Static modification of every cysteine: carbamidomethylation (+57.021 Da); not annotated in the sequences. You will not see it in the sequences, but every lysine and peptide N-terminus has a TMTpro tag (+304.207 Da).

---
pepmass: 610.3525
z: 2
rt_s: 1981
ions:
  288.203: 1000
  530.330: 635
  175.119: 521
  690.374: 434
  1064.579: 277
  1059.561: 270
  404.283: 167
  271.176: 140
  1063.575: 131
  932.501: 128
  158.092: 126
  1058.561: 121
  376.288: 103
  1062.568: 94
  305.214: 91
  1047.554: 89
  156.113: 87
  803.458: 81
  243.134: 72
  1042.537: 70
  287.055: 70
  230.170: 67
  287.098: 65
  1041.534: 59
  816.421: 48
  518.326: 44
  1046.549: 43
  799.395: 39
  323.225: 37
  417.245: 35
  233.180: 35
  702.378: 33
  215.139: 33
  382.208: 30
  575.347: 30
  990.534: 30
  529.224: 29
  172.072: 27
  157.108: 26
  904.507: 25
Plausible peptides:
1) VNGDIEIR, confident
Theoretical neutral mass: 1218.6893 Da
Precursor error: +0.9 ppm
Matched intensity: 72%
Bonds covered: 7 of 7
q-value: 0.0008
Peak identities: 157.108 = y1-H2O, 158.092 = y1-NH3, 172.072 = NG internal, 175.119 = y1, 215.139 = IE-CO internal, 243.134 = IE internal, 271.176 = y2-NH3, 287.098 = NGD internal, 288.203 = y2, 305.214 = whole tag, 376.288 = a1, 404.283 = b1, 417.245 = y3, 518.326 = b2, 530.330 = y4, 575.347 = b3, 690.374 = b4, 702.378 = y6, 799.395 = y7-NH3, 803.458 = b5, 816.421 = y7, 904.507 = a6, 932.501 = b6

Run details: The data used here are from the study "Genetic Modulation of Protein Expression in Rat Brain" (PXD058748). The sample material stems from Rattus norvegicus. Experimental condition: material: whole brain. Protein cleavage by trypsin. Instrument = Orbitrap Fusion; fragmentation = HCD.